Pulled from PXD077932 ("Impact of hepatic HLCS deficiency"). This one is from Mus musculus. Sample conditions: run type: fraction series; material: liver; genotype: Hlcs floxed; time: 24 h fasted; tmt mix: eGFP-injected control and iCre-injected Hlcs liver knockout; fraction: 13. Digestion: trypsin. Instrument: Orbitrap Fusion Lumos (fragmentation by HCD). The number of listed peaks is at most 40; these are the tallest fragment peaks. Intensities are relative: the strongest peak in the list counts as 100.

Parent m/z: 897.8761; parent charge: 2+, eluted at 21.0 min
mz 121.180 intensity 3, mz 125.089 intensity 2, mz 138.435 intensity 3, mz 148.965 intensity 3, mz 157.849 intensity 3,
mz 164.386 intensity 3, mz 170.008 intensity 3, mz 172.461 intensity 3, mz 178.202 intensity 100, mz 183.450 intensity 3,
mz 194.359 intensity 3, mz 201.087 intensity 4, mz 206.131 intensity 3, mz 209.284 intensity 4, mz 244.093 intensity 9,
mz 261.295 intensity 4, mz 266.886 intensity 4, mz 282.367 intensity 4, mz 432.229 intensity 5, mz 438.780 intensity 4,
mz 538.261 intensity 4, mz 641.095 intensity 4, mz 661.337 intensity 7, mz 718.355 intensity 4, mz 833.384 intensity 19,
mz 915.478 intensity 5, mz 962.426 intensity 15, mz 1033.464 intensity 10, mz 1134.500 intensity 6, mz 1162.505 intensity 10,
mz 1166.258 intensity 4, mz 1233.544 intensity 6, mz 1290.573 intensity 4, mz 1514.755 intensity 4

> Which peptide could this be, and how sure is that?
{"[TMT6plex]-SDTQGDEAEAGEGGEN": 0.99}

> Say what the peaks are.
432.23 = b2 | 661.34 = b4 | 718.36 = b5 | 833.38 = b6 | 962.43 = b7 | 1033.46 = b8 | 1162.51 = b9 | 1233.54 = b10 | 1290.57 = b11 | 244.09 = y2-H2O

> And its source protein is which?
14-3-3 protein zeta/delta (Ywhaz, P63101), residues 230 to 245.

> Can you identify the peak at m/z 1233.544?
The peak at m/z 1233.544 is assigned to b10, which represents the first 10 residues (SDTQGDEAEA), charge 1+.

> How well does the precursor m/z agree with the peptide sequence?
m/z calculated: 897.8768. Resulting error: -0.8 ppm.